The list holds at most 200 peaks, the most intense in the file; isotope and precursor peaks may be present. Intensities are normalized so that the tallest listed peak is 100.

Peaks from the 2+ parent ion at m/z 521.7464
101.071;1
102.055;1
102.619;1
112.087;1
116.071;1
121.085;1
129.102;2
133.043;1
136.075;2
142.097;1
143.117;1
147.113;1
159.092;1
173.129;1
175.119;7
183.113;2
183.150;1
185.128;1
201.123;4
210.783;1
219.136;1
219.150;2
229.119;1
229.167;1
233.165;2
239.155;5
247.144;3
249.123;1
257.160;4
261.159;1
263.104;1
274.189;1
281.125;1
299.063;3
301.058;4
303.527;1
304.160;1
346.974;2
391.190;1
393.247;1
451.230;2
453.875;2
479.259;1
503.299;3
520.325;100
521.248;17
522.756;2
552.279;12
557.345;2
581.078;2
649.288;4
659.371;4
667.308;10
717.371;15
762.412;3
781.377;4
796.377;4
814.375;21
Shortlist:
1. EVFDTFER 99%
Modifications: none
Formula: C47H67N11O16
Backbone bonds with an ion: 6 of 7
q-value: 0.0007
From protein: heme oxygenase (biliverdin-producing) (CHLRE_10g423500v5, A0A2K3D9D4)
Position in protein: 104-111
Protein's organism: Chlamydomonas reinhardtii
Neutral mass: 1041.478 Da
Fragment annotation: y1 +R 175.119, y2 +E 304.160, y3 +F 451.230, y4 +T 552.279, y5 +D 667.308, y6 +F 814.375, b2 +EV 229.119, a1 102.055, a2 201.123, internal VF-28 219.150, internal VF 247.144, internal TF 249.123, internal FD 263.104, R-17 immonium 112.087

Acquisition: The sample derives from Chlamydomonas reinhardtii. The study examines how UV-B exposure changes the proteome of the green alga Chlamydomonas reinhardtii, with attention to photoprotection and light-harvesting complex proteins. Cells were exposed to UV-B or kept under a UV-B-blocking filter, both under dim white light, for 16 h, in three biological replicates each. Sample details: material: cells, membrane-enriched pellet; treatment: control (UV-B blocked); time: 16 h; medium: High Salt Medium. Proteins were digested with trypsin. The peptides were measured on Q Exactive HF.